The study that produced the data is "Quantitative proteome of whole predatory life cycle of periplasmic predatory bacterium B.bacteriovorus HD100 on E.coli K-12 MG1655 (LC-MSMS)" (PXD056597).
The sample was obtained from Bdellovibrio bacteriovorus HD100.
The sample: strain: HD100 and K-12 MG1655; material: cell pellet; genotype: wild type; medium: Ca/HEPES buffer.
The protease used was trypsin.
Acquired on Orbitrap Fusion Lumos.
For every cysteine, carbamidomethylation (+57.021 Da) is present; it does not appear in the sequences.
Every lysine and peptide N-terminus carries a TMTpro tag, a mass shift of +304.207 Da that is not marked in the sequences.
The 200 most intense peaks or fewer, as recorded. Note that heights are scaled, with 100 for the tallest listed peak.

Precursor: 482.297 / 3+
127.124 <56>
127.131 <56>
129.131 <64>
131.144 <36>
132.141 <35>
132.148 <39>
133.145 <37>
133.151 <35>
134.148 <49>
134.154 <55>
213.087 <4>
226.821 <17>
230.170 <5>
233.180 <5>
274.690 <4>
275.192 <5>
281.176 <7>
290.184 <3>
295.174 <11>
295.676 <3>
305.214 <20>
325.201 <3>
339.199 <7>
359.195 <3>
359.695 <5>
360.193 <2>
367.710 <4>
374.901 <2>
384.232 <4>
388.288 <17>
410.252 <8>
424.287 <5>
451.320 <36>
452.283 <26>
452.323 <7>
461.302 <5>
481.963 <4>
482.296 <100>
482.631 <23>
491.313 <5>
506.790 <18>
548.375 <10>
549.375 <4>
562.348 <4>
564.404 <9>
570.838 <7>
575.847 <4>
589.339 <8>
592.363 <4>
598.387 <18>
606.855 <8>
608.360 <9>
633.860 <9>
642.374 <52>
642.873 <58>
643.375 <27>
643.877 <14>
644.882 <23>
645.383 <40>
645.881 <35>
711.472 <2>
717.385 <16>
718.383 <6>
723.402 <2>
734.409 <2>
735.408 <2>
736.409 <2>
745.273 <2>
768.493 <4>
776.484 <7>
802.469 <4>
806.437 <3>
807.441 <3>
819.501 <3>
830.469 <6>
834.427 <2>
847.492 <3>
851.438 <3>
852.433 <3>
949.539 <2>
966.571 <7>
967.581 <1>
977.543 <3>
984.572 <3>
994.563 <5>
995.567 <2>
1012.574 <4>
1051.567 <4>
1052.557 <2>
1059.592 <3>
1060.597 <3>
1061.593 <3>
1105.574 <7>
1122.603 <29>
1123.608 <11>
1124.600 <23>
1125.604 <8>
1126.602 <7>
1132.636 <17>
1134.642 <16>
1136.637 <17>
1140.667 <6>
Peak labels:
reporter	127.124
reporter	127.131
reporter	129.131
reporter	131.144
reporter	132.141
reporter	132.148
reporter	133.145
reporter	133.151
reporter	134.148
reporter	134.154
whole tag	305.214
b3^2	339.199
b4-NH3^2	359.195
b4^2	367.710
y1	451.320
y1+i	452.323
precursor^3	482.296
precursor^3+i	482.631
y2	598.387
y3	711.472
b4-NH3	717.385
b4-NH3+i	718.383
b4	734.409
b4+i	735.408
b4+2i	736.409
y4	768.493
a5	819.501
b5-NH3	830.469
b5	847.492
a6	966.571
a6+i	967.581
b6-NH3	977.543
y6	984.572
b6	994.563
b6+i	995.567
Call: RSEGLFK
Match confidence: very strong, 98%
Next best: none close
Modified residues: only the fixed ones
Chemical formula: C53[13C]14H111N13[15N]4O17
Bonds covered: 5 of 6
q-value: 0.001
Species: Bdellovibrio bacteriovorus
Order taken from the database: S2-E3